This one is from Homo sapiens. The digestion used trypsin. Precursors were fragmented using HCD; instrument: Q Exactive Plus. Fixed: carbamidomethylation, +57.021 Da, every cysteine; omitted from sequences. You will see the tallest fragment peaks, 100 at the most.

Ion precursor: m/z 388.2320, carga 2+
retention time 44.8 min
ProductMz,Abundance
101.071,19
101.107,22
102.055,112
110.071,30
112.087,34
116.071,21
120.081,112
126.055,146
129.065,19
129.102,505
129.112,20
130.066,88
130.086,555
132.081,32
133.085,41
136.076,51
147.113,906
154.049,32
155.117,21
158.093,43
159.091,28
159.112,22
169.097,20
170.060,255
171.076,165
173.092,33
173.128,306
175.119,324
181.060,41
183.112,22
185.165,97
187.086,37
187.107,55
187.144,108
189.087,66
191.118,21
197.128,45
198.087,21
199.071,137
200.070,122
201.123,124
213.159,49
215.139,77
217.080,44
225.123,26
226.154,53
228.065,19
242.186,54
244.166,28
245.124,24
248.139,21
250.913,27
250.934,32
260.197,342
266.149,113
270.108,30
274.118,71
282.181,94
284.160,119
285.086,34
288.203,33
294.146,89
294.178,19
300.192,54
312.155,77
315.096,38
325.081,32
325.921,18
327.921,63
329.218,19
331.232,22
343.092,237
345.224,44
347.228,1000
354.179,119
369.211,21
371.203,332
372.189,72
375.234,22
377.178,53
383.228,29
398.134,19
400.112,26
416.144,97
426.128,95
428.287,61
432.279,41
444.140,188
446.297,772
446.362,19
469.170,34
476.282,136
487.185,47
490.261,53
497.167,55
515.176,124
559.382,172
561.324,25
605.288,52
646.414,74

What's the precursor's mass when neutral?
That works out to 774.449 Da: (m/z − 1.00728) × 2.

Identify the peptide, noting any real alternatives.
1) ESIVSLK [very high]

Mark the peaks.
| m/z | ion |
|---|---|
| 347.228 | y3+ |
| 147.113 | y1+ |
| 446.297 | y4+ |
| 130.086 | y1-NH3+ |
| 129.102 | y1-H2O+ |
| 260.197 | y2+ |
| 173.128 | internal SI-CO |
| 559.382 | y5+ |
| 199.071 | b2-H2O+ |
| 201.123 | internal SI |
| 102.055 | a1+ |
| 185.165 | internal IV-CO |
| 282.181 | internal SIV-H2O |
| 312.155 | b3-H2O+ |
| 215.139 | y4-NH3++ |
| 646.414 | y6+ |
| 189.087 | a2+ |
| 428.287 | y4-H2O+ |
| 187.107 | internal VS |
| 242.186 | y2-H2O+ |
| 300.192 | internal SIV |
| 213.159 | internal IV |
| 217.080 | b2+ |
| 101.107 | imm. K |
| 159.112 | internal VS-CO |
| 183.112 | internal SI-H2O |
| 169.097 | internal VS-H2O |
| 329.218 | y3-H2O+ |

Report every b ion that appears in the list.
b2.

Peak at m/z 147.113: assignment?
m/z 147.113 represents y1+, namely the last residue (K), charge 1+.

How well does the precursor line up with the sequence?
+0.9 ppm, based on a calculated m/z of 388.2316.

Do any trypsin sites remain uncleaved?
Zero.